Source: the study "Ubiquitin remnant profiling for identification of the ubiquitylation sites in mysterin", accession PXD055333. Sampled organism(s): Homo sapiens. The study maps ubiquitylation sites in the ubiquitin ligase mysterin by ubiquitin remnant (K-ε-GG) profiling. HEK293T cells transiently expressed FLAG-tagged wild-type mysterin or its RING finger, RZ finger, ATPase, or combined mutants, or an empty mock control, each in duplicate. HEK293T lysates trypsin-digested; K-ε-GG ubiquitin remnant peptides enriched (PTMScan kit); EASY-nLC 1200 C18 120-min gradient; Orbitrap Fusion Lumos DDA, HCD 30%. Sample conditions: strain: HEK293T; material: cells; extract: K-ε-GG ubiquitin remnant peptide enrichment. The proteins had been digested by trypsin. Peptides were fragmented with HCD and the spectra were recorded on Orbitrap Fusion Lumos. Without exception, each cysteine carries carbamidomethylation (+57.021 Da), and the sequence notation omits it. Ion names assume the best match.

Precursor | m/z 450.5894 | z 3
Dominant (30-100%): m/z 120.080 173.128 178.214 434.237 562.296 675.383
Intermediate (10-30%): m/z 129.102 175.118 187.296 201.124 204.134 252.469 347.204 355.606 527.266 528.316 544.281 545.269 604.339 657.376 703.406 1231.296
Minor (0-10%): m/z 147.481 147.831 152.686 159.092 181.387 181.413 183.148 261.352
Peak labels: y1 at 175.118, y3 at 347.204, y4 at 434.237, y5 at 562.296, b4 at 528.316, b5 at 675.383, y5-18 at 544.281, y5-17 at 545.269, b5-18 at 657.376, immonium F at 120.080
Sequence: K(+114.04)AITFLQSATR
Posterior probability: 99%
Elemental formula: C59H100N18O18 | Calculated mass: 1348.7463 Da | Precursor mass error: +0.1 ppm | Matched intensity: 53% | Organism: Homo sapiens | Order taken from the database: K1-T4, A9-T10